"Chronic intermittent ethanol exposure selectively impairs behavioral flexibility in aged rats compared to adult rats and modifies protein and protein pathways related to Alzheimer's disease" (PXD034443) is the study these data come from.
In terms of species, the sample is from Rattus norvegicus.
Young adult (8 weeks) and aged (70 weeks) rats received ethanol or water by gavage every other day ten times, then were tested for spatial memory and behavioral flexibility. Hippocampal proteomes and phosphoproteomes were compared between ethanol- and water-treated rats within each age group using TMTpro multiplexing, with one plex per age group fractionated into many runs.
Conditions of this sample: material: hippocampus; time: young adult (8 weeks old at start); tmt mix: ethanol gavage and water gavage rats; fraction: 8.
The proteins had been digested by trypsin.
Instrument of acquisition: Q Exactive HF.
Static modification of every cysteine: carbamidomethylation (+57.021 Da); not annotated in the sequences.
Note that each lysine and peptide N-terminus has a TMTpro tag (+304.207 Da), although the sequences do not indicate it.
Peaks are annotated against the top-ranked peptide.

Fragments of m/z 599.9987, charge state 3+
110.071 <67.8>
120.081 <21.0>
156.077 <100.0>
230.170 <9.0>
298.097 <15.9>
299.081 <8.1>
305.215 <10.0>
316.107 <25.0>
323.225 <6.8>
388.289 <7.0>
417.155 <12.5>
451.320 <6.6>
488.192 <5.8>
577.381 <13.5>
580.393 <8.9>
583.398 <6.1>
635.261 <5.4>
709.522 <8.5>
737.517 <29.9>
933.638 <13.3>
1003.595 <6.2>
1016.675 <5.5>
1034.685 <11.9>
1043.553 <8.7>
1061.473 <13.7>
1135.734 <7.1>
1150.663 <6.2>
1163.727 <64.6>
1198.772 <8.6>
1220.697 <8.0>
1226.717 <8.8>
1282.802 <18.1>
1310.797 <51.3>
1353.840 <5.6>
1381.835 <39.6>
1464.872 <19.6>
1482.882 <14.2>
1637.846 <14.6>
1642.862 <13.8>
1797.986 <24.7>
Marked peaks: 156.08 y1+, 316.11 y2+, 417.16 y3+, 488.19 y4+, 635.26 y5+, 1061.47 y9+, 737.52 b1+, 933.64 b3+, 1034.69 b4+, 1163.73 b5+, 1310.80 b6+, 1381.84 b7+, 1482.88 b8+, 298.10 y2-H2O+, 1016.68 b4-H2O+, 1464.87 b8-H2O+, 709.52 a1+, 1135.73 a5+, 1282.80 a6+, 1353.84 a7+, 1797.99 prec+, 110.07 immonium H, 120.08 immonium F, 305.22 tag ion
Assignment: KPVTEFATCH
Estimated confidence: high, 99%
PTMs: only the fixed ones
Molecular formula: C68[13C]14H130N16[15N]4O22S
Mass error: +0.1 ppm
Share of listed intensity explained: 81%
Backbone bonds with an ion: 8 of 9
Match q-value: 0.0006
Neutral mass: 1796.974 Da
Stretches of unproven order: P2-V3